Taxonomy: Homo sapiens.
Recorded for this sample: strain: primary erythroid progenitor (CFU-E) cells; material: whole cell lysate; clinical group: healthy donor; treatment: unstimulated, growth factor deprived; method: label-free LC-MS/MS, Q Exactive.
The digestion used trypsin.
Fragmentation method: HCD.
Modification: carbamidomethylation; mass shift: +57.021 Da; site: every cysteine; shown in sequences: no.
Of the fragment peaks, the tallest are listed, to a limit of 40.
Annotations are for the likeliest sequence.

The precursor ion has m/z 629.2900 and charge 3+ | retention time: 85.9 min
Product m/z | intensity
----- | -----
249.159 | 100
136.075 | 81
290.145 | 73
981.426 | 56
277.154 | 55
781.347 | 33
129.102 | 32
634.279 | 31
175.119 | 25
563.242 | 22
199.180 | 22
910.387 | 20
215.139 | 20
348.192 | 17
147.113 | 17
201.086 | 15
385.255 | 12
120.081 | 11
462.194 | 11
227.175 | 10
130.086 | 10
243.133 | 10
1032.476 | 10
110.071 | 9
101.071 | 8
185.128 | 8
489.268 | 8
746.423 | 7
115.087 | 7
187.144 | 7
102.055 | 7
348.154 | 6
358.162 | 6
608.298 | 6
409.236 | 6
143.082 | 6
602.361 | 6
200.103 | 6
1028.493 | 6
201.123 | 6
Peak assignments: [(175.119, "y1"), (290.145, "y2"), (462.194, "y4"), (563.242, "y5"), (634.279, "y6"), (781.347, "y7"), (910.387, "y8"), (981.426, "y9"), (185.128, "LA internal"), (201.086, "AE internal"), (249.159, "YL-28 internal"), (277.154, "YL internal"), (348.154, "AEF internal"), (348.192, "YLA internal"), (102.055, "imm(E)"), (110.071, "imm(H)"), (120.081, "imm(F)"), (136.075, "imm(Y)")]
Ranked matches:
* GDYHRYLAEFATGN(+0.98)DR	99%
Elemental formula: C82H116N24O28; Calculated mass: 1884.8391 Da; Precursor error: +4.8 ppm; Bond coverage: 8 of 15; Order taken from the database: G1-L7, G13-N14